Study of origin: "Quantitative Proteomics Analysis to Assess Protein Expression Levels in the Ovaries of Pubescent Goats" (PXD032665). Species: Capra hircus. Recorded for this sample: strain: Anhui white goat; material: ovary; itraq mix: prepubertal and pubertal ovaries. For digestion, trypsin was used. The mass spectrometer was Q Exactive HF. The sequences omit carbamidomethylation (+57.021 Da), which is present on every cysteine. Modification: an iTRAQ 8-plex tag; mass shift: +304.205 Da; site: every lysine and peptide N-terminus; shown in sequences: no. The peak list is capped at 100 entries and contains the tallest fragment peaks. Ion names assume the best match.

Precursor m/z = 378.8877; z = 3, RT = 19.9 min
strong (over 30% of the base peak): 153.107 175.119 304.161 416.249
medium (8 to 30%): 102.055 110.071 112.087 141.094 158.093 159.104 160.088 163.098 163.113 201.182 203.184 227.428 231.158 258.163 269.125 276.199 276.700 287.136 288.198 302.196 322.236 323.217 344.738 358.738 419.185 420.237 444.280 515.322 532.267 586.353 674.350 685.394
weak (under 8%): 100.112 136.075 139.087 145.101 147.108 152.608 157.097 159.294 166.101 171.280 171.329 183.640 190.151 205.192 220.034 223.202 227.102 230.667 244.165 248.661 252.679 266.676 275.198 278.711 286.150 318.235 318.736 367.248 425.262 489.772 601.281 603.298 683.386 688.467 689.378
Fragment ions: 175.119 = y1 +R, 304.161 = y2 +E, 419.185 = y3 +D, 532.267 = y4 +L, 603.298 = y5 +A, 674.350 = y6 +A, 231.158 = b1^2+ +R, 266.676 = b2^2+ +A, 302.196 = b3^2+ +A, 358.738 = b4^2+ +L, 416.249 = b5^2+ +D, 158.093 = y1-NH3, 286.150 = y2-H2O, 287.136 = y2-NH3, 515.322 = b2-NH3, 258.163 = b2-NH3^2+, 586.353 = b3-NH3, 102.055 = Imm-E, 112.087 = Imm-R-NH3
Peptide matches:
  RAALDER 99%
PTMs: only the fixed ones
Formula: C40[13C]7H83N16[15N]O15
Error: -4.1 ppm
Bonds covered: 6 of 6
Neutral mass: 1133.641 Da